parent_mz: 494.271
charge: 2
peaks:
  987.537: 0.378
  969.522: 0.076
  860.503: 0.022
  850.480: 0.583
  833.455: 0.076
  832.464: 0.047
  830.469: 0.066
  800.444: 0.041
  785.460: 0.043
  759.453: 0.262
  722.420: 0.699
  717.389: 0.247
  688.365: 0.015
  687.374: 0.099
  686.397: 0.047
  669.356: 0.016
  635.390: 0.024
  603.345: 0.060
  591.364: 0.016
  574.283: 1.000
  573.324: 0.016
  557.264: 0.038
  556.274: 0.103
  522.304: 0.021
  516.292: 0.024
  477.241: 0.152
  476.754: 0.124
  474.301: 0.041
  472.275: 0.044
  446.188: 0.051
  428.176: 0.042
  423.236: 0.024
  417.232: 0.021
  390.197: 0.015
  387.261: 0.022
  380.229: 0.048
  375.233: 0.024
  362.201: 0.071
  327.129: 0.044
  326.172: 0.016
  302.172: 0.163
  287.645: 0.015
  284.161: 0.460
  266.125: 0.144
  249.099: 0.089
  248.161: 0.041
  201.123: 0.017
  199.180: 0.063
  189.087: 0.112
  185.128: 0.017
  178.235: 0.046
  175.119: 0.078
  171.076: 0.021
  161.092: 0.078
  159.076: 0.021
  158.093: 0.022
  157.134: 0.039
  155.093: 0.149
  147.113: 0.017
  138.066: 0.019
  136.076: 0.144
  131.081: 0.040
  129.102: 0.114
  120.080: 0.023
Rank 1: HQSLVTFR
Confidence in the match: very high, 99%
Modified residues: none; Calculated mass: 986.5298 Da; Intensity explained: 33%; Bond coverage: 6 of 7; Residues whose order the peaks leave open: T6-F7
Peak assignments: 120.080 imm. F, 158.093 y1-17, 175.119 y1, 249.099 b2-17, 266.125 b2, 417.232 y7-17^2+, 423.236 y3, 522.304 y4, 635.390 y5, 722.420 y6, 832.464 y7-18, 833.455 y7-17, 850.480 y7, 987.537 precursor

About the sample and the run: Species in the dataset: Spodoptera frugiperda and Trichoplusia ni. Conditions of this sample: strain: High Five; material: cells; extract: tryptic peptides, high pH reversed-phase prefractionated; method: MaxQuant Andromeda peak list, HCD FTMS. Peptides were generated by digestion with trypsin. Processing: isotope clusters collapsed and converted to charge 1; other peaks left as measured.